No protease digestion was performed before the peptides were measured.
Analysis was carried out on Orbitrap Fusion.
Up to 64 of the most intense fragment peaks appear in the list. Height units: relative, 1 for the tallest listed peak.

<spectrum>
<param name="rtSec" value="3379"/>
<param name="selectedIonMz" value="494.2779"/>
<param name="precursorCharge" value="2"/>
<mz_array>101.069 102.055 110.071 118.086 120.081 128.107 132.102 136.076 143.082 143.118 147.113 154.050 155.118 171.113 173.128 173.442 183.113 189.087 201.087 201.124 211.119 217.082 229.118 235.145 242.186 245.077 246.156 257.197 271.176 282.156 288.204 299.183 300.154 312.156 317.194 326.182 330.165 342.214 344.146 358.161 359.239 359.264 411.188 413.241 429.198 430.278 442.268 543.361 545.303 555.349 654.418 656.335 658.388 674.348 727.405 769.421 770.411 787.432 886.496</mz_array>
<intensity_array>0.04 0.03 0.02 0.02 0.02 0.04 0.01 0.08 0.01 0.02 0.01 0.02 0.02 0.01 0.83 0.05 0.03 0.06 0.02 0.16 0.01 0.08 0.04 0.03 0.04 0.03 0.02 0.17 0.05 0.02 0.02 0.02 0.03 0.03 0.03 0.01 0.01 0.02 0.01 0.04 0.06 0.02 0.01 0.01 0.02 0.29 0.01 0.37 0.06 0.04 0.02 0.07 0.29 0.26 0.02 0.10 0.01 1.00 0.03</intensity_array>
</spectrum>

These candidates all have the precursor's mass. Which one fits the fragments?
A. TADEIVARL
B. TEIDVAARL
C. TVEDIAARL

Best fit: C

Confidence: 99%
Labelled peaks:
102.055,immonium E
132.102,y1
143.082,internal AA
173.128,a2
183.113,b2-H2O
201.124,b2
217.082,internal ED-CO
229.118,internal VE
245.077,internal ED
271.176,y2-NH3
288.204,y2
299.183,internal AAR
300.154,internal DIA
312.156,b3-H2O
330.165,b3
342.214,y3-NH3
344.146,internal VED
358.161,internal EDI
359.239,y3
429.198,internal EDIA
430.278,y4
543.361,y5
658.388,y6
769.421,y7-H2O
770.411,y7-NH3
787.432,y7
886.496,y8